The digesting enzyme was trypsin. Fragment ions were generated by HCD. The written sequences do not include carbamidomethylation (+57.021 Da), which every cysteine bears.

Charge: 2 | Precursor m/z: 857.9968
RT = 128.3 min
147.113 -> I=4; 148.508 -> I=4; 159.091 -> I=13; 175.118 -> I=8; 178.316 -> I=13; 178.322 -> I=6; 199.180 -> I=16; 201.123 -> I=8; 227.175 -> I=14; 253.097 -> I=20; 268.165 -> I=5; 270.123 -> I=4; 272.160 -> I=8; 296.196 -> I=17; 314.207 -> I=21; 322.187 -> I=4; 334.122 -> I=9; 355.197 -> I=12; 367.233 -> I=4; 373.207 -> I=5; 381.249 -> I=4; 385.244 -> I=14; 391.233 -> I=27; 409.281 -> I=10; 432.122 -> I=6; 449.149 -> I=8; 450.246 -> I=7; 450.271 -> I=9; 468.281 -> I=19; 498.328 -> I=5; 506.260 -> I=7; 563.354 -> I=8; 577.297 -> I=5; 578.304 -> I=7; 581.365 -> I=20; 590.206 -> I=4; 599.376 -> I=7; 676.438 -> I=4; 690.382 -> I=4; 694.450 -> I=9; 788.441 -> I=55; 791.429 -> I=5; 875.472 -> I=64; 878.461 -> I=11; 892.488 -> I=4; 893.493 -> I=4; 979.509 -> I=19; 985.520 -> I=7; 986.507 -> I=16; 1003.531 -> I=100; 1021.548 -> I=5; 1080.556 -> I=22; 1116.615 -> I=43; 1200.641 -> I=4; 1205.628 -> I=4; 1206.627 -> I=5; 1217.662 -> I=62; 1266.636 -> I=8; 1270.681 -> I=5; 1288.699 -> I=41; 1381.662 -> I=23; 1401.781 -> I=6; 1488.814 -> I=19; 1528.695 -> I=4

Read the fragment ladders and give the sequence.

The neutral mass calculated from the precursor m/z 857.9968 and charge 2+ is 1713.979 Da.

y ladder, read from the C-terminal end, beginning with water plus a proton (19.018):
y1 175.118: +156.100 = R
y2 322.187: +147.069 = F
y3 450.246: +128.059 = Q
y? 578.304: +128.058 = perhaps Q, or A + G (order unknown)
y? 788.441: +210.137 = perhaps L/I + P (order unknown)
y? 875.472: +87.031 = S
y? 1003.531: +128.059 = Q
y? 1116.615: +113.084 = L/I
y? 1217.662: +101.047 = T
y? 1288.699: +71.037 = A
y? 1401.781: +113.082 = L/I
y? 1488.814: +87.033 = S
Gap between the last y ion and the whole peptide (MH+): 226.17 = possibly L/I + L/I

b series, reading in from the N-terminus, initial value a proton (1.007):
b2 227.175: +226.168 = possibly L/I + L/I
b3 314.207: +87.032 = S
b5 498.328: +184.121 = perhaps A + L/I (order unknown)
b6 599.376: +101.048 = T

Result: (226.168 Da)SLATLQS(210.137 Da)(128.058 Da)QFR, incomplete where a mass is shown. L is written for L/I.

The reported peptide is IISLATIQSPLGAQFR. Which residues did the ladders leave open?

Gap 226.168 -> II (226.168)
Gap 210.137 -> PL (210.137)
Gap 128.058 -> GA (128.059)
Peptide mass: 1713.978 Da (calculated).

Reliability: firm
Assigned peaks:
1003.531  y9
875.472  y8
1217.662  y11
788.441  y7
1116.615  y10
1288.699  y12
314.207  b3
581.365  b6-H2O
1488.814  y14
296.196  b3-H2O
986.507  y9-NH3
199.180  a2
227.175  b2
385.244  internal-ISLA
355.197  internal-SPLG
409.281  b4-H2O
694.450  b7-H2O
201.123  internal-IS
175.118  y1
272.160  internal-SLA
599.376  b6
578.304  y5
450.246  y3
985.520  y9-H2O
1401.781  y13
268.165  internal-PLG
373.207  internal-SLAT
498.328  b5
1270.681  y12-H2O
1200.641  y11-NH3
322.187  y2
Likely also present: WM[+15.9949]DWTTSTLADPFK (2+, m/z 857.89): y1 147.113, b2 334.122, y3 391.233, b3 449.149, y4 506.260, y5 577.297, y6 690.382, y7 791.429, y8 878.461, y9 979.509, y10 1080.556, y11 1266.636, y12 1381.662, y13 1528.695